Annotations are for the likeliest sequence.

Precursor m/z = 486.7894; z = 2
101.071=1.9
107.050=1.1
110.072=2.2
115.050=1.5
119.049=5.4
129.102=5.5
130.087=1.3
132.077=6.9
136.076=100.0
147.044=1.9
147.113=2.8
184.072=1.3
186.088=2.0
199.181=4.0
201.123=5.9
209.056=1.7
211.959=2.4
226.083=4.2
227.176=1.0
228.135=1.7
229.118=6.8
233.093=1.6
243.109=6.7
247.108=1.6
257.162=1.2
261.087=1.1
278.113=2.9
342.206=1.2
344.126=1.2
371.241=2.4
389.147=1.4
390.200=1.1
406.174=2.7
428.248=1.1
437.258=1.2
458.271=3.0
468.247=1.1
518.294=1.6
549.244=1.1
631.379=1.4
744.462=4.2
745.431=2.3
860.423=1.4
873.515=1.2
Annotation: 147.113 -> y1 +K, 390.200 -> y3 +QD, 518.294 -> y4 +K, 631.379 -> y5 +I, 744.462 -> y6 +L, 873.515 -> y7 +E, 437.258 -> y7++, 229.118 -> b2 +VE, 342.206 -> b3 +L, 129.102 -> y1-H2O, 130.087 -> y1-NH3, 428.248 -> y7-H2O++, 201.123 -> a2, 101.071 -> Imm-Q
Candidate sequences:
1. VELIKQDK: 0.90
Elemental formula: C43H77N11O14 | Precursor mass error: -0.9 ppm | Matched intensity: 18% | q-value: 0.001 | From protein: Transcription-repair-coupling factor (mfd, P37474) | Stretches of unproven order: Q6-D7

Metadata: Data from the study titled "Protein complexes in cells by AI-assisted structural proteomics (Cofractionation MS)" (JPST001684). The material is from Bacillus subtilis subsp. subtilis str. 168. Experimental condition: strain: 168. Cleavage enzyme: trypsin. The instrument was Q Exactive.